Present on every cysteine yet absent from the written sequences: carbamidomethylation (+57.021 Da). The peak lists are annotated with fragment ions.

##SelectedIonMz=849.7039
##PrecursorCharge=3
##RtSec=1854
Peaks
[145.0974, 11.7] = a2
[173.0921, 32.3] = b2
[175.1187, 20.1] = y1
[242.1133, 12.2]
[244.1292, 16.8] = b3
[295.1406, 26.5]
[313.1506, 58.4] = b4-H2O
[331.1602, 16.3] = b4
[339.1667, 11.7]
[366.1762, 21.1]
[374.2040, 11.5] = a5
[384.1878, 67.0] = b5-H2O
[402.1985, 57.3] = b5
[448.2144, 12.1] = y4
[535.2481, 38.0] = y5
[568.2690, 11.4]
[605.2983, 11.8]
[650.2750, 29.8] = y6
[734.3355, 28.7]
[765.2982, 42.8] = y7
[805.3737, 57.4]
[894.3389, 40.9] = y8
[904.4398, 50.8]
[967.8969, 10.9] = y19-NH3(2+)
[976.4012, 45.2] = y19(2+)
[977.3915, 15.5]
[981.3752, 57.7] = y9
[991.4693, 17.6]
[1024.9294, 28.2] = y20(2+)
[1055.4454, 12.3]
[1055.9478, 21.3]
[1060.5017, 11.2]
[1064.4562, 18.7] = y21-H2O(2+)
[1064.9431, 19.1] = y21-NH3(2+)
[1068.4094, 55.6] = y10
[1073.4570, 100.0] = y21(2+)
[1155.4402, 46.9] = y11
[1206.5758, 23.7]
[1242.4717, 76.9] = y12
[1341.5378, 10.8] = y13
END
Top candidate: TAASAPPPPSEEAVSSSSEDDSGTDR (prob. 99%)
Mods: none; Molecular formula: C101H159N29O48; Theoretical neutral mass: 2546.0892 Da; Precursor mass error: +0.3 ppm; Bond coverage: 17 of 25; Species: Homo sapiens; Observed mass: 2546.090 Da; Residues whose order the peaks leave open: T1-A2, P8-A13, G23-D25

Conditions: The sample material stems from Homo sapiens. Proteins were subjected to digestion with trypsin. The peptide ions were fragmented by HCD.